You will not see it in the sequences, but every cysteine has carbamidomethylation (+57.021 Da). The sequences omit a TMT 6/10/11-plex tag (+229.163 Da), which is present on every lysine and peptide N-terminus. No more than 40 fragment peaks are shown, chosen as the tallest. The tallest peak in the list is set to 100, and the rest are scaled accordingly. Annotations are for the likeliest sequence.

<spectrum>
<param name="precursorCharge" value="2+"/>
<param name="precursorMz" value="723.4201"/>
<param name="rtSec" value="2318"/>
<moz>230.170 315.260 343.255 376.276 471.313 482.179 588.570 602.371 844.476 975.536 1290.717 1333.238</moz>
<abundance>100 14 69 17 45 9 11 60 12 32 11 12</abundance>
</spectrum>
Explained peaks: 376.28 y1 +K; 602.37 y3 +PE; 975.54 y6 +PFE; 343.26 b1 +L; 471.31 b2 +Q; 844.48 b5 +PFE; 315.26 a1; 230.17 intact tag
Sequence: LQPFEPEK
Probability: 0.99
Chemical formula: C62[13C]8H110N12[15N]2O18; Calculated monoisotopic mass: 1444.8332 Da; Mass error: -5.2 ppm; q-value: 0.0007; Source protein: Phenylalanine-4-hydroxylase (pah, Q6PHI7); Location: 362-369; Neutral mass: 1444.826 Da; Residues whose order the peaks leave open: P3-E5, P6-E7

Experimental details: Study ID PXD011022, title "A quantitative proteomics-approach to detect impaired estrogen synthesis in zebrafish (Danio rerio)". The sample was sourced from Danio rerio. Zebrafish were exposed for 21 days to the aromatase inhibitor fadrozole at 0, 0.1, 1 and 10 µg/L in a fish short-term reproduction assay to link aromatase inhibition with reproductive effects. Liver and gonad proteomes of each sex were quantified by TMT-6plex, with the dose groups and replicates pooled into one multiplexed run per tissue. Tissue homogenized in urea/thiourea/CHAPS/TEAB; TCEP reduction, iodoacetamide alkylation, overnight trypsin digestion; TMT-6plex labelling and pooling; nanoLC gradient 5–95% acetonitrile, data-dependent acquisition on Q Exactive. Conditions of this sample: material: liver; time: 21 days exposure. The proteins were cleaved with trypsin. The peptides were measured on Q Exactive.